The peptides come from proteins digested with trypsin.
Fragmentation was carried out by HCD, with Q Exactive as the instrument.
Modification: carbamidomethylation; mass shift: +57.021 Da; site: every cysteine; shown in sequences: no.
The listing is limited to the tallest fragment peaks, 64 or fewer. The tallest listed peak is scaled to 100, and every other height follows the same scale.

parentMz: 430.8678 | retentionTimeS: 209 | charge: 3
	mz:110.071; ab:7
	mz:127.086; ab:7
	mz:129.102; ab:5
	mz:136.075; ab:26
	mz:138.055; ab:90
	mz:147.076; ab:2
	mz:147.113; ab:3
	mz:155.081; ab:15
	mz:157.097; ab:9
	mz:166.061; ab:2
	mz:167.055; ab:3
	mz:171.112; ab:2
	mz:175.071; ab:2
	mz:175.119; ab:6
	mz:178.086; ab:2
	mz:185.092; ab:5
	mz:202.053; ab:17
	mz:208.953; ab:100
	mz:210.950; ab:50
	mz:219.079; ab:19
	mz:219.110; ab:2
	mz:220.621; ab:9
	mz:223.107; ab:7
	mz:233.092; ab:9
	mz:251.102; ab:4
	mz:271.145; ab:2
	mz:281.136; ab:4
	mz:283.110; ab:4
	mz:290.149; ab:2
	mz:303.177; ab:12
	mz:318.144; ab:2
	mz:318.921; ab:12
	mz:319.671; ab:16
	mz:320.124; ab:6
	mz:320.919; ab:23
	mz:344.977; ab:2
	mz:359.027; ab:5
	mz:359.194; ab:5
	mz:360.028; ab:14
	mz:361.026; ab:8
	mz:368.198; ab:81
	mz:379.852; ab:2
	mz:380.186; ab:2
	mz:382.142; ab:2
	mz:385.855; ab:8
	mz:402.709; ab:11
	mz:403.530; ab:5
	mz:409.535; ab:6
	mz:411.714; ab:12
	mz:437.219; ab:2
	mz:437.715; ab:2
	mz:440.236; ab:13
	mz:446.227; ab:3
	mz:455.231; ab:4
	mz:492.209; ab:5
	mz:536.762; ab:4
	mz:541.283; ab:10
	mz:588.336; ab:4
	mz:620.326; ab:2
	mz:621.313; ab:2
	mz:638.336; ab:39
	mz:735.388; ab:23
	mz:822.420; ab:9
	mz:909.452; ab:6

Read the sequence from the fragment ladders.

The precursor appears at m/z 430.8678 with charge 3+; its neutral mass is 1289.582 Da.

The y series is read from the C-terminus and starts from water plus a proton (19.018):
y1 175.119: +156.101 = R
y? 303.177: +128.058 = a gap that fits Q, or A + G (order open)
y? 440.236: +137.059 = H
y? 541.283: +101.047 = T
y? 638.336: +97.053 = P
y? 735.388: +97.052 = P
y? 822.420: +87.032 = S
y? 909.452: +87.032 = S
Final y -> MH+: 381.14 = a gap of unknown composition

Beginning at a proton (1.007), read the b ions from the N-terminus:
b2 219.079: +218.072 = a gap that fits A + M(+15.99), or M + S (order open)
b3 382.142: +163.063 = Y

Result: [218.072]YSSPPTH[128.058]R, incomplete where a mass is shown.

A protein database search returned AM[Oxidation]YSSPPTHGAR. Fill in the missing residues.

218.072 Da is AM[Oxidation], whose residues add up to 218.073.
128.058 Da is GA, whose residues add up to 128.059.
Its calculated mass is 1289.582 Da, and the precursor gives 1289.582.

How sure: near certain
Interpreted peaks: 368.20 = y7++, 638.34 = y6+, 136.08 = imm. Y, 735.39 = y7+, 219.08 = b2+, 319.67 = y6++, 155.08 = b2-CH4SO+, 440.24 = y4+, 303.18 = y3+, 411.71 = y8++, 402.71 = y8-H2O++, 541.28 = y5+, 822.42 = y8+, 157.10 = int(SP-CO), 233.09 = int(YS-H2O), 220.62 = y4++, 110.07 = imm. H, 223.11 = int(YS-CO), 175.12 = y1+, 909.45 = y9+, 409.54 = precursor-CH4SO+++, 185.09 = int(SP), 492.21 = b5-CH4SO+, 359.19 = y7-H2O++, 251.10 = int(YS), 455.23 = y9++, 536.76 = y10++, 446.23 = y9-H2O++, 147.08 = int(SS-CO), 620.33 = y6-H2O+, 318.14 = b3-CH4SO+, 271.15 = y5++, 382.14 = b3+, 175.07 = int(SS), 621.31 = y6-NH3+